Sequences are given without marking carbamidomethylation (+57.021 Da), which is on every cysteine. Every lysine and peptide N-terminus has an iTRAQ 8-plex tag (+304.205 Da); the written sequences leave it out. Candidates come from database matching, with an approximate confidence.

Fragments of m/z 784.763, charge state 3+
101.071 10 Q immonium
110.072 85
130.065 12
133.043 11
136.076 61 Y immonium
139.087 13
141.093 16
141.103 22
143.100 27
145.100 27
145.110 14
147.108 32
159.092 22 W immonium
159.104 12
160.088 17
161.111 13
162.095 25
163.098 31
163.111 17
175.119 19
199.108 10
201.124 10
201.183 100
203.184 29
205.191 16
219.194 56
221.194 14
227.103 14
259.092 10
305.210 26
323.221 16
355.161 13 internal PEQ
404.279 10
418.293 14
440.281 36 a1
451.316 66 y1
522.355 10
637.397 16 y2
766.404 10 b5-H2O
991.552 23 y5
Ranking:
1. YAASSYLSLTPEQWK | 60%
Neutral mass: 2351.267 Da

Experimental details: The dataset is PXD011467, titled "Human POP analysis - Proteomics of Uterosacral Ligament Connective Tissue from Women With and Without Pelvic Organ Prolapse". Source organism: Homo sapiens. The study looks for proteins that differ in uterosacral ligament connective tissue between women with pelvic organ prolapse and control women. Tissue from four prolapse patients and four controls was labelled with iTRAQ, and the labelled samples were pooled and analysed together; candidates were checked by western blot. Experimental condition: material: uterosacral ligament connective tissue. For digestion, trypsin was used. Data acquired on Q Exactive.